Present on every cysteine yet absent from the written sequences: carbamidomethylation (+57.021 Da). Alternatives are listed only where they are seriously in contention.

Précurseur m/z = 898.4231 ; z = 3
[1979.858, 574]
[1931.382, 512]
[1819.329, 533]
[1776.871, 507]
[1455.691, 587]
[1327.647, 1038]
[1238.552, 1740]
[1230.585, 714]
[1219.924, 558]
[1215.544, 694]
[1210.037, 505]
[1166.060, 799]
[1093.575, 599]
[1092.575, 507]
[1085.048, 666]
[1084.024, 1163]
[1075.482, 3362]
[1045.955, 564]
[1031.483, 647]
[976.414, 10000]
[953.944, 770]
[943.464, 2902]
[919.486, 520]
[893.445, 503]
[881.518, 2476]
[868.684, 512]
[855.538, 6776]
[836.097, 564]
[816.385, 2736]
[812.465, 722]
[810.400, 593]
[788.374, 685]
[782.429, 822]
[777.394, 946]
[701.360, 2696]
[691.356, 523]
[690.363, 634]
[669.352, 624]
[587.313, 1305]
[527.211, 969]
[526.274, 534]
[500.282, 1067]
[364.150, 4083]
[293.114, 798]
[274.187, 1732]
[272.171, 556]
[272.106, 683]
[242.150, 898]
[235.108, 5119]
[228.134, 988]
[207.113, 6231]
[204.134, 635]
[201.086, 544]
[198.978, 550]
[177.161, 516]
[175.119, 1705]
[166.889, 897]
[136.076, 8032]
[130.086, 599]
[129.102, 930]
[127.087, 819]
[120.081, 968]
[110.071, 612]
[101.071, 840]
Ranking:
- [+43.0058]-YAEYFLRPMLQYVCDNSPEVR - 99%
Mods: carbamylation on the N-terminus | Chemical formula: C120H177N31O36S2 | Calculated monoisotopic mass: 2692.2414 Da | Precursor mass error: +2.3 ppm | Precursor neutral mass: 2692.247 Da
Fragment assignments: 976.41 -> y(8); 136.08 -> Y immonium; 364.15 -> internal AEY; 1075.48 -> y(9); 816.39 -> y(7); 701.36 -> y(6); 1238.55 -> y(10); 274.19 -> y(2); 175.12 -> y(1); 587.31 -> y(5); 500.28 -> y(4); 1327.65 -> b(10); 120.08 -> F immonium; 101.07 -> Q immonium

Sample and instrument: The analysed material came from Homo sapiens. Cleaved with trypsin. Which fragmentation method? HCD.